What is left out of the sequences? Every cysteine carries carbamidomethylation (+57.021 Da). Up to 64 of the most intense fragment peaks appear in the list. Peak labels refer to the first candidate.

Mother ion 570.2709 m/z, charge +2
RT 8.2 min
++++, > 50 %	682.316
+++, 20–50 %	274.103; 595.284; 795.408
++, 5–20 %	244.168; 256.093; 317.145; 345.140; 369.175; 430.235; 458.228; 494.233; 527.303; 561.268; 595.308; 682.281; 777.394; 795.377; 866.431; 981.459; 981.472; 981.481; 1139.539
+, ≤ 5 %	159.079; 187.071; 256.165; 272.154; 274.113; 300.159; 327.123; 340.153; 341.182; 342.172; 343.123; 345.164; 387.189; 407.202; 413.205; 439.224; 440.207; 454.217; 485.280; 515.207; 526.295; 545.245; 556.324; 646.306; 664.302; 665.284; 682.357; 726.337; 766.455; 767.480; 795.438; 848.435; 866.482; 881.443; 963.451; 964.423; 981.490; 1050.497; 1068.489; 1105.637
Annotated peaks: {"y6": 682.32, "y7": 795.41, "y5": 595.28, "b3": 274.10, "b4": 345.14, "b3-H2O": 256.09, "y8": 866.43, "b5": 458.23, "parent": 1139.54, "y4": 494.23, "y9": 981.47, "y7-H2O": 777.39, "a4": 317.15, "parent-H2O++": 561.27, "int(SDAL)": 387.19, "b2": 159.08, "y3": 407.20, "y6-H2O": 664.30, "b7": 646.31, "y10": 1068.49, "y6-NH3": 665.28, "int(DA)": 187.07, "b5-H2O": 440.21, "y8-H2O": 848.44, "y9-H2O": 963.45, "y10-H2O": 1050.50, "y9-NH3": 964.42}
Suggested sequence: ASDALSTSMTR
Match confidence: very strong, 99%
Not ruled out: n/a
Chemical formula: C44H78N14O19S
Error: -1.4 ppm
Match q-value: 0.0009
Order taken from the database: M9-R11

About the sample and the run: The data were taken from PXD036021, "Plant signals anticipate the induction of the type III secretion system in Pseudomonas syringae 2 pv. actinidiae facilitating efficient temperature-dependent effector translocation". The sample is from Pseudomonas syringae. Culture supernatants concentrated (3 kDa), acetone precipitated, solubilized in urea/thiourea/CHAPS, trypsin digested; micro-LC C18, TripleTOF 5600+, DDA and DIA (SWATH) label-free. Enzyme: trypsin. Spectrometer: TripleTOF 5600.